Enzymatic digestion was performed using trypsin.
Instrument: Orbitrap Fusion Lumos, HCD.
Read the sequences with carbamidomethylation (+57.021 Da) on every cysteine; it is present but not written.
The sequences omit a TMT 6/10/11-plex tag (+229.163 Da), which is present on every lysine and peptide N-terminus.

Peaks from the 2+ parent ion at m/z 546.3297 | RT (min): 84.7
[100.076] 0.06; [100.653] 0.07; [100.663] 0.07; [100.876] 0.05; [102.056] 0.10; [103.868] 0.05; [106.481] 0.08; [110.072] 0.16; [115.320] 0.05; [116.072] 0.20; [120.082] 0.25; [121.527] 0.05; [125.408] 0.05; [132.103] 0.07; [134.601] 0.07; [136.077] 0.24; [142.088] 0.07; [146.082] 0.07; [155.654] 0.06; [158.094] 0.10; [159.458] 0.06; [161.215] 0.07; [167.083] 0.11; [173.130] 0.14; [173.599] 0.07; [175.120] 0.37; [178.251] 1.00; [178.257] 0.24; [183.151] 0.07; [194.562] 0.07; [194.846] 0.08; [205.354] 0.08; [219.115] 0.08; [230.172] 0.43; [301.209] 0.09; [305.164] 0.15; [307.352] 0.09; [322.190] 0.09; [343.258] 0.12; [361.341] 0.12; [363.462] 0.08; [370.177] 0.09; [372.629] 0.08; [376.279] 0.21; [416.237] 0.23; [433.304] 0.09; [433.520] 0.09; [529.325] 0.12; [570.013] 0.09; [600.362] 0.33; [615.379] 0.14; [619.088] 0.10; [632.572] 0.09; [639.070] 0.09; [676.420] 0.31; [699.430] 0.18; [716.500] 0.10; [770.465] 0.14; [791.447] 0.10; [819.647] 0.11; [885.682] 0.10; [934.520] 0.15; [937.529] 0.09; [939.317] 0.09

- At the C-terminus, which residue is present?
  It is arginine (R).

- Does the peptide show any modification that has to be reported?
  No modification to report.

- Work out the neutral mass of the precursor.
  Multiplying (m/z − 1.00728) by 2 gives a neutral mass of 1090.645 Da.

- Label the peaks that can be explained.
    230.172 tag ion
  175.120 y1
  600.362 b4
  676.420 y6
  120.082 Imm-F
  416.237 b2
  699.430 b5
  305.164 y2-NH3
  770.465 b6
  529.325 b3
  158.094 y1-NH3
  791.447 y7
  322.190 y2
  301.209 b1

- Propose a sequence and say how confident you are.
  ADIAVAFR, probability 0.99

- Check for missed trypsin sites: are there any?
  No.

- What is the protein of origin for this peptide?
  Rubrerythrin (Dhaf_0382, B8G1S6), residues 118 to 125.